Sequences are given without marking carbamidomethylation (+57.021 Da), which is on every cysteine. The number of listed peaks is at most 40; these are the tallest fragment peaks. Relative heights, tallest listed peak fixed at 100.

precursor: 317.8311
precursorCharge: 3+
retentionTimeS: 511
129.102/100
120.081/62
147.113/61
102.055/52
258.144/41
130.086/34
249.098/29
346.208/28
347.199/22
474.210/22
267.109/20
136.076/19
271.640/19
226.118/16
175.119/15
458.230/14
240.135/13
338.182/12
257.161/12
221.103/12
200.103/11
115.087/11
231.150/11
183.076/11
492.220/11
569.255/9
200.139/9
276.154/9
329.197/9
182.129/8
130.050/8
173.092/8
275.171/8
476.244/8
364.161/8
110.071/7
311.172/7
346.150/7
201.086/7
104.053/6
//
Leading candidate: KAFEEAEK (high, 99%)
Mods: none; Calculated mass: 950.4709 Da; Backbone bonds with an ion: 4 of 7
Fragment matches: 102.055 -> immonium E, 120.081 -> immonium F, 129.102 -> y(1)-H2O, 130.086 -> y(1)-NH3, 147.113 -> y(1), 182.129 -> b(2)-H2O, 200.139 -> b(2), 258.144 -> y(2)-H2O, 276.154 -> y(2), 329.197 -> b(3)-H2O, 458.230 -> y(4)-H2O, 476.244 -> b(4)

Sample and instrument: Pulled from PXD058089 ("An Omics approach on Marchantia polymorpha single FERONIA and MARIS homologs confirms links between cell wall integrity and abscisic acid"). Taxon: Marchantia polymorpha. Sample conditions: run type: fraction series; material: thallus with rhizoids; pooled conditions: Tak-1, Tak-2, Mpfer-1, Mpmri-1; extract: strong cation exchange fractionation; fraction: SCX fraction 8. The enzyme used for digestion was trypsin. These are HCD spectra acquired on Q Exactive Plus.